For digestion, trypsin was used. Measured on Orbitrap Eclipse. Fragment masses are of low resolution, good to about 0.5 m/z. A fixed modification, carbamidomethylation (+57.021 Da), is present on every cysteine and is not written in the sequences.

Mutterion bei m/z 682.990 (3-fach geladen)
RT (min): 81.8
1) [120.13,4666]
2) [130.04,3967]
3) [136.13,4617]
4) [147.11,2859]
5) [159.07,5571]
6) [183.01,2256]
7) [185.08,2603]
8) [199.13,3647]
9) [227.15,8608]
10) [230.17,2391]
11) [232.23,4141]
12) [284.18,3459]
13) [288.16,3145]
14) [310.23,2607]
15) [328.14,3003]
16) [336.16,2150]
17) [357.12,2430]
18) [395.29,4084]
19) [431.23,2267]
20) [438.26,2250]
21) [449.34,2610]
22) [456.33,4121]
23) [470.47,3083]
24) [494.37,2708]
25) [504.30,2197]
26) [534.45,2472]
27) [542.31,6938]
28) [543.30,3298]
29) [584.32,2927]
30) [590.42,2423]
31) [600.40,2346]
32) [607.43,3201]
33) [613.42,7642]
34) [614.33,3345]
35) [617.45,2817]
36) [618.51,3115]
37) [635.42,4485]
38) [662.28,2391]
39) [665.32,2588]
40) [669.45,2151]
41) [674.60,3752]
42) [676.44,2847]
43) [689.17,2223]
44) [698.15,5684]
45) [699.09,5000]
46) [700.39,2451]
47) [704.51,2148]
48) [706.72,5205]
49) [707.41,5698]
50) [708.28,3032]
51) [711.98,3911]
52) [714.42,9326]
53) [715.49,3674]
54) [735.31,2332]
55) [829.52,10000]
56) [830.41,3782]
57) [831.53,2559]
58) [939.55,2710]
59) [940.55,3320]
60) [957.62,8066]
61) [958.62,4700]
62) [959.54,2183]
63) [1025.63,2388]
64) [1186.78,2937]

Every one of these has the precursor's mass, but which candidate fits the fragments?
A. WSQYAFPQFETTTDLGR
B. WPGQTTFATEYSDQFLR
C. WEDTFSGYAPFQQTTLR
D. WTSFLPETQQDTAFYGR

Candidate D, WTSFLPETQQDTAFYGR.

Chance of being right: 99%
Peak identities:
232.23,y2
395.29,y3
542.31,y4
613.42,y5
714.42,y6
829.52,y7
957.62,y8
1186.78,y10
706.72,y12++
288.16,b2
635.42,b5
939.55,y8-H2O
534.45,y9-H2O++
504.30,b4-H2O
617.45,b5-H2O
494.37,a4
704.51,a6
120.13,imm(F)
136.13,imm(Y)
159.07,imm(W)
614.33,y5 13C
715.49,y6 13C
830.41,y7 13C
958.62,y8 13C